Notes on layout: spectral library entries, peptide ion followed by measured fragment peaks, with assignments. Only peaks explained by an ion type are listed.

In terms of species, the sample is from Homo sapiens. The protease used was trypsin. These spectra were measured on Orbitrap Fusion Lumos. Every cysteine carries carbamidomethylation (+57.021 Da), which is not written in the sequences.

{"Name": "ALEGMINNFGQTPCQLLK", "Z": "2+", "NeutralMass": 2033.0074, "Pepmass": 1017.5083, "mz_array": [157.133,169.061,185.128,187.071,260.196,300.154,371.192,373.280,386.149,474.233,499.233,501.339,502.233,612.313,758.421,859.471,1044.548,1191.622,1305.652,1419.701,1532.792], "intensity_array": [19,9,17,8,9,7,11,10,24,10,21,12,25,11,100,31,59,29,19,36,12], "annotation": ["a2","int. EG-H2O","b2","int. EG","y2","int. LEG","b4","y3","int. PCQ","a5","int. PCQL","y4","b5","int. PCQLL","y6","y7","y9","y10","y11","y12","y13"]}
Match confidence: near certain

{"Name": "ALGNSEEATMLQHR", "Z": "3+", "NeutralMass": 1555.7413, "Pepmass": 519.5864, "mz_array": [143.117,157.133,171.111,172.071,175.118,185.128,202.081,217.081,241.092,259.103,312.178,346.125,440.235,484.239,493.247,548.761,553.320,557.775,592.279,601.285,658.306,677.809,678.310,684.361,686.818,785.407,856.444,985.485,1114.529,1201.553], "intensity_array": [7,100,4,9,15,22,4,7,6,4,17,5,20,5,6,4,29,6,5,11,7,9,12,28,41,43,38,31,10,8], "annotation": ["int. LG-CO","a2","int. LG","int. GN","y1","b2","int. NS","int. SE","int. GNS-H2O","int. GNS","y2","int. SEE","y3","y8-H2O++","y8++","y9-H2O++","y4","y9++","y10-H2O++","y10++","y11++","y12-H2O++","y12-NH3++","y5","y12++","y6","y7","y8","y9","y10"]}
Match confidence: near certain

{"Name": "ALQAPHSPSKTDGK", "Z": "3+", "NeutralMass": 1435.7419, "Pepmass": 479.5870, "mz_array": [129.102,130.085,141.102,147.112,157.133,169.097,185.128,204.134,225.097,235.119,313.185,469.736,527.271,553.784,562.788,617.815,618.303,626.810,732.383,819.414], "intensity_array": [27,14,14,24,100,24,17,25,23,17,14,18,39,18,20,23,42,17,27,44], "annotation": ["y1-H2O","y1-NH3","int. AP-CO","y1","a2","int. AP","b2","y2","int. HS","int. PH","b3","y9-H2O++","y10++","y11-H2O++","y11++","y12-H2O++","y6-NH3","y12++","y7","y8"]}
Match confidence: near certain